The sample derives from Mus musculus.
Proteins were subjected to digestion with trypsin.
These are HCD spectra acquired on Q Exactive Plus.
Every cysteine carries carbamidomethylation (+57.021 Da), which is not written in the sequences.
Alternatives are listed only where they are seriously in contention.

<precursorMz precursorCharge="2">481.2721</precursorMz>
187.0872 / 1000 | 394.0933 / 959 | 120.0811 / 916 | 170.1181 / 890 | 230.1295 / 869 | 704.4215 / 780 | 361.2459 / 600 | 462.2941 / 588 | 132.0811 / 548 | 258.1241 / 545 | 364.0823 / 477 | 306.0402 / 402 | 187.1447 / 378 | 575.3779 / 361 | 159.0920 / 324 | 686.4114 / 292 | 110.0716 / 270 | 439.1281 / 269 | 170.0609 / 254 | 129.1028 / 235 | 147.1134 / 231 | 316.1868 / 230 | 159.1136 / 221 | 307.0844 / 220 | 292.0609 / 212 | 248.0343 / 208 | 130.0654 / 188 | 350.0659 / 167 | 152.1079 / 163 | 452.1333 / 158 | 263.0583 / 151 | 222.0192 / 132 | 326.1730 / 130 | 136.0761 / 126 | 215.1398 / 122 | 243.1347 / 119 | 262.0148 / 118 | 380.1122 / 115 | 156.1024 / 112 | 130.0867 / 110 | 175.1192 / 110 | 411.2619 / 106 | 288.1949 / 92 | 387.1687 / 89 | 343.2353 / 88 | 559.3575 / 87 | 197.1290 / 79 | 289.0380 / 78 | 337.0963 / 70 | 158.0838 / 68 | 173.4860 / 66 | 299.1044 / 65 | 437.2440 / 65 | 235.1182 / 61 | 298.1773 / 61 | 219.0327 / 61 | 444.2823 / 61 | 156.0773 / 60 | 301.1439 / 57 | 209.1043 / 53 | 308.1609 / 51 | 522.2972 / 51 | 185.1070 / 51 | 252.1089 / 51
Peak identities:
147.1134,y1 +K
361.2459,y2 +K[hydroxyisobutyryl]
462.2941,y3 +T
575.3779,y4 +I
288.1949,y4++
704.4215,y5 +E
258.1241,b2 +AW
387.1687,b3 +E
129.1028,y1-H2O
130.0867,y1-NH3
343.2353,y2-H2O
444.2823,y3-H2O
686.4114,y5-H2O
437.2440,y6-NH3++
230.1295,a2
159.0920,immonium W
Assignment: AWEITK[hydroxyisobutyryl]K (high)
PTMs: hydroxyisobutyrylation on K6
Precursor error: +1.7 ppm
Matched intensity: 34%
Cleavages seen: 5 of 6
Order not shown by the fragments: A1-W2